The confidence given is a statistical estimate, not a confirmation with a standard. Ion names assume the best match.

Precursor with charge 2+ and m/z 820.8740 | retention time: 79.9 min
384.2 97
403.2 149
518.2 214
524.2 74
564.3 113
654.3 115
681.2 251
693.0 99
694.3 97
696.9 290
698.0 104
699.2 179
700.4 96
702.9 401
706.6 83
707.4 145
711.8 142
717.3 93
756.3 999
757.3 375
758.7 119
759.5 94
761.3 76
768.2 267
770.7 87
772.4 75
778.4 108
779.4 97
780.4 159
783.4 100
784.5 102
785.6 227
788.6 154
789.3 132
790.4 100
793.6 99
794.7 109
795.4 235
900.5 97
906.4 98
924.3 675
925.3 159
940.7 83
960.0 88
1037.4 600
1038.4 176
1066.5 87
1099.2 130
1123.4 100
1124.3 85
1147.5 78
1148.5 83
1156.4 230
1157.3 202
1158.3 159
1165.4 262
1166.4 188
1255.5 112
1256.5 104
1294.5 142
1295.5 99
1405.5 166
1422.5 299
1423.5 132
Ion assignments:
403.2,y(3)
518.2,y(4)
681.2,y(5)
699.2,b(6)-H2O
700.4,b(6)-H2O iso1
702.9,y(11)-H2O++
711.8,y(11)++
717.3,b(6)
795.4,y(6)
924.3,y(7)
925.3,y(7) iso1
1037.4,y(8)
1038.4,y(8) iso1
1123.4,b(9)
1124.3,b(9) iso1
1147.5,y(9)-H2O
1148.5,y(9)-NH3
1165.4,y(9)
1166.4,y(9) iso1
1294.5,y(10)
1295.5,y(10) iso1
1405.5,y(11)-NH3
1422.5,y(11)
1423.5,y(11) iso1
Rank 1: AM[Oxidation]QEQLENYDFTK[Label:13C(6)15N(2)] - 0.99
PTMs: oxidation on M2 and a heavy SILAC label on K13
Elemental formula: C64[13C]6H105N15[15N]2O26S
Calculated monoisotopic mass: 1639.7279 Da
Error: +3.4 ppm
Cleavages seen: 9 of 12
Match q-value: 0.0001
From protein: EH domain-containing protein 4 (EHD4, Q9H223)
Protein positions: 361-373
Stretches of unproven order: A1-M2, F11-K13

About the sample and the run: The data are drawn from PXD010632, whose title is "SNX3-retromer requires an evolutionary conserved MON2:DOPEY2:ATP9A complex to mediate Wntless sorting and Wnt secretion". Species of origin: Homo sapiens. Experimental condition: strain: RPE-1; material: cell lysate; extract: GFP nanotrap immunoprecipitation; silac channels: GFP (light), GFP-SNX3 (medium), GFP-SNX12 (heavy). enzyme=trypsin. Mass spectrometer LTQ Orbitrap Velos, fragmentation CID. Fragment masses are of low resolution, good to about 0.5 m/z.